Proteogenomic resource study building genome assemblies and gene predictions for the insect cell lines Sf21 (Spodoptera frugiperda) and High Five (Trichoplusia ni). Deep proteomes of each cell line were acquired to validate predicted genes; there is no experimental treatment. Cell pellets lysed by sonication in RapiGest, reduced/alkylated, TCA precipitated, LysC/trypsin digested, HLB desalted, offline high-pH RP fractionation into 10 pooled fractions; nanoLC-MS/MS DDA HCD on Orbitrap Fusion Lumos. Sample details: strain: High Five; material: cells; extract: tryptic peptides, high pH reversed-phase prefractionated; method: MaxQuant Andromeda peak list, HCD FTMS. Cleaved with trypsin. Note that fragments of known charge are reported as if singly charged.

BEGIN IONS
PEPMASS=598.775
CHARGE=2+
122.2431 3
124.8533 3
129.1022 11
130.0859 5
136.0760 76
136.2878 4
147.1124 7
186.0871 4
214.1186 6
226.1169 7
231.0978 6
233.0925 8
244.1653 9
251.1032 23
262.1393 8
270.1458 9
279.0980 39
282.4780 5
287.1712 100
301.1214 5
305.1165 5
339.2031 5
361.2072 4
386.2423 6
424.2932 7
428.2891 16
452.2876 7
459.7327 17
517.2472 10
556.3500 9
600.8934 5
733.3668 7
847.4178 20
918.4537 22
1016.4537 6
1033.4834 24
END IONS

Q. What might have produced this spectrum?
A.
1) YDANEDKVDK (prob. 99%)

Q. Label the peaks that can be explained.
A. 147.1124 -> y1; 262.1393 -> y2; 361.2072 -> y3; 733.3668 -> y6; 847.4178 -> y7; 918.4537 -> y8; 459.7327 -> y8 2+; 1033.4834 -> y9; 517.2472 -> y9 2+; 279.0980 -> b2; 129.1022 -> y1-H2O; 130.0859 -> y1-NH3; 1016.4537 -> y9-NH3; 251.1032 -> a2; 186.0871 -> internal-AN; 136.0760 -> immonium Y